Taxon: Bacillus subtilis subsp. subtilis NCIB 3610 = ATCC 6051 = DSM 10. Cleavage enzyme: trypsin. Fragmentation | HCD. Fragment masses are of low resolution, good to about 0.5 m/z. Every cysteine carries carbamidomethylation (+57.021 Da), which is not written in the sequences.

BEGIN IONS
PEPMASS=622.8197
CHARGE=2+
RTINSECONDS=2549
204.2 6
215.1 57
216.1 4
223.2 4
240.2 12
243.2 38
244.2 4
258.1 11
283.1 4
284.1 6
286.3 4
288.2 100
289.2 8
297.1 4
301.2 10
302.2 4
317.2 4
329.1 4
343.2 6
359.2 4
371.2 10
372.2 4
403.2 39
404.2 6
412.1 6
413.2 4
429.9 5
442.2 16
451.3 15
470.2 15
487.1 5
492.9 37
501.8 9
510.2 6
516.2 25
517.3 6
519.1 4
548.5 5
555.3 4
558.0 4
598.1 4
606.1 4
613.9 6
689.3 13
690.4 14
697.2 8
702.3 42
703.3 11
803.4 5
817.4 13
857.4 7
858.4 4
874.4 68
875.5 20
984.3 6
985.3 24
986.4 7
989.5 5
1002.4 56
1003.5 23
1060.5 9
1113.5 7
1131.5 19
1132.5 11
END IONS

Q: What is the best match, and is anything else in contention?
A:
1. IEQGDWIDLR (prob. 99%)

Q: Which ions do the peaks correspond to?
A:
mz,ion
288.2,y2
874.4,y7
215.1,a2
1002.4,y8
702.3,y5
403.2,y3
243.2,b2
492.9,y8-H2O²⁺
516.2,y4
985.3,y8-NH3
1003.5,y8 isotope
875.5,y7 isotope
1131.5,y9
817.4,y6
703.3,y5 isotope
1132.5,y9 isotope
371.2,b3
501.8,y8²⁺
986.4,y8-NH3 isotope
1113.5,y9-H2O
857.4,y7-NH3
404.2,y3 isotope
517.3,y4 isotope
343.2,a3
613.9,p-H2O²⁺
858.4,y7-NH3 isotope
372.2,b3 isotope

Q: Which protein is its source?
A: Deoxyuridine 5'-triphosphate nucleotidohydrolase YncF (yncF, O31801), residues 20 to 29.

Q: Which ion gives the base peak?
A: m/z: 288.2 | Ion: y2 | Description: the last 2 residues (LR), charge 1+

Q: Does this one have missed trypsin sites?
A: No site was missed.